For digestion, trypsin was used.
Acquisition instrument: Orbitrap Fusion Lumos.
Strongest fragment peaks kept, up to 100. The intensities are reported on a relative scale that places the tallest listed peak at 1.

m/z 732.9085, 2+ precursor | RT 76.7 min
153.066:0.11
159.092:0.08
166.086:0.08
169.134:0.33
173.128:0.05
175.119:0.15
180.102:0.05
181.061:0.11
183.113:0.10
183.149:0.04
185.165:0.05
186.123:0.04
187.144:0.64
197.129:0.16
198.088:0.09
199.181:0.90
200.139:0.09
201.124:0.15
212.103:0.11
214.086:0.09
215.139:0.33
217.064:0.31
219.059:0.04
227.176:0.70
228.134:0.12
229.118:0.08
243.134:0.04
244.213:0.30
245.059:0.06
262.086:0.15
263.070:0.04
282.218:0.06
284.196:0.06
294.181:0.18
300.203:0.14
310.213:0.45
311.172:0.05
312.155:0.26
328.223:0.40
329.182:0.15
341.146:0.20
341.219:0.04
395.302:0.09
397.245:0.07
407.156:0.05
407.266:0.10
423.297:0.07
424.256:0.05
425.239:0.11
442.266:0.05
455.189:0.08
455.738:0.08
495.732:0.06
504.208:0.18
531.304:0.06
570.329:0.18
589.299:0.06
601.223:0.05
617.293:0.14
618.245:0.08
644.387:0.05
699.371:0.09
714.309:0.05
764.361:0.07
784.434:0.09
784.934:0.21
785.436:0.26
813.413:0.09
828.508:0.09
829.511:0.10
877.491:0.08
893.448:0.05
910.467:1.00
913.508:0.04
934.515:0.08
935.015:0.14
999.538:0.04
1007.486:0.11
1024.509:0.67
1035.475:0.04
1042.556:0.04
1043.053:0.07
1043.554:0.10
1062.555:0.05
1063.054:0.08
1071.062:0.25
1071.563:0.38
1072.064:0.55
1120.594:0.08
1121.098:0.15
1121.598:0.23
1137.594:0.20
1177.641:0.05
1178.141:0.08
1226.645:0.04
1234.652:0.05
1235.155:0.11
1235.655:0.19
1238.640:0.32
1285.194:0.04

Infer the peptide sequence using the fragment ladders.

With a charge of 2+, the precursor at m/z 732.9085 amounts to 1463.802 Da as a neutral molecule.

The y ions, taken from the C-terminus, build up from water plus a proton (19.018):
y2 294.181: +275.163 = a mass that would fit F + K
y3 407.266: +113.085 = L/I
y4 570.329: +163.063 = Y
y5 699.371: +129.042 = E
y6 813.413: +114.042 = N
y7 910.467: +97.054 = P
y8 1024.509: +114.042 = N
y9 1137.594: +113.085 = L/I
y10 1238.640: +101.046 = T
Taking the last y ion from MH+ leaves 226.17 = maybe L/I + L/I

The b ions, taken from the N-terminus, build up from a proton (1.007):
b2 227.176: +226.169 = maybe L/I + L/I
b3 328.223: +101.047 = T

Reading, N- to C-terminus: [gap 226.169]TLNPNEYL[gap 275.163] (unresolved stretches are given as masses). L is written for L/I.

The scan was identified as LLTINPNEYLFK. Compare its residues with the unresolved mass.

226.169: LL, 226.168 by calculation
275.163: FK, 275.163 by calculation
The peptide's calculated mass is 1463.802 Da.

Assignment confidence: near certain, 99%
Marked peaks: 294.18 -> y2 +FK | 407.27 -> y3 +L | 570.33 -> y4 +Y | 699.37 -> y5 +E | 813.41 -> y6 +N | 910.47 -> y7 +P | 455.74 -> y7^2 | 1024.51 -> y8 +N | 1137.59 -> y9 +I | 1238.64 -> y10 +T | 227.18 -> b2 +LL | 328.22 -> b3 +T | 893.45 -> y7-NH3 | 1007.49 -> y8-NH3 | 310.21 -> b3-H2O | 423.30 -> b4-H2O | 199.18 -> a2 | 311.17 -> internal-TIN-H2O | 329.18 -> internal-TIN | 341.15 -> internal-PNE | 407.16 -> internal-NEY | 442.27 -> internal-LTIN | 455.19 -> internal-NPNE | 504.21 -> internal-PNEY | 617.29 -> internal-PNEYL | 764.36 -> internal-PNEYLF